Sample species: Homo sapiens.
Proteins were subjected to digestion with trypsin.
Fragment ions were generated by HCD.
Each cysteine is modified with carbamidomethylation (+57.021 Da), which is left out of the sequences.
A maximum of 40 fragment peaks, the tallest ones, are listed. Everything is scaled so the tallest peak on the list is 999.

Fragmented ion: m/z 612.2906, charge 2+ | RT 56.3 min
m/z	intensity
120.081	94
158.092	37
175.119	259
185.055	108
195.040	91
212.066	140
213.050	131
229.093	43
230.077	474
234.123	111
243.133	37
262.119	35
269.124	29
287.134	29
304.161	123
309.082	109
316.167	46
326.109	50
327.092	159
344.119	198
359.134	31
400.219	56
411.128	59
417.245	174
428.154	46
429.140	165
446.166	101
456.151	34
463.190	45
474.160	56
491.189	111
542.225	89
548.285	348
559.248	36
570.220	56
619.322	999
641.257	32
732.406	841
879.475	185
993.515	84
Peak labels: 120.081 = imm(F) | 158.092 = y1-NH3 | 175.119 = y1 | 212.066 = b2-H2O | 213.050 = b2-NH3 | 229.093 = internal-NN | 230.077 = b2 | 234.123 = internal-NF-CO | 243.133 = internal-LE | 262.119 = internal-NF | 287.134 = y2-NH3 | 304.161 = y2 | 316.167 = internal-LAM | 326.109 = b3-H2O | 327.092 = b3-NH3 | 344.119 = b3 | 400.219 = y3-NH3 | 417.245 = y3 | 463.190 = a4 | 474.160 = b4-NH3 | 491.189 = b4 | 548.285 = y4 | 619.322 = y5 | 732.406 = y6 | 879.475 = y7 | 993.515 = y8
Candidate: DNNFLAMLER via the M+1 peak (90%)
Modified residues: none
Theoretical neutral mass: 1221.5812 Da
Share of listed intensity explained: 83%
Bonds covered: 8 of 9
Source protein: Protein N-lysine methyltransferase METTL21A (METTL21A, Q8WXB1)
Protein positions: 180-189
Order not shown by the fragments: D1-N2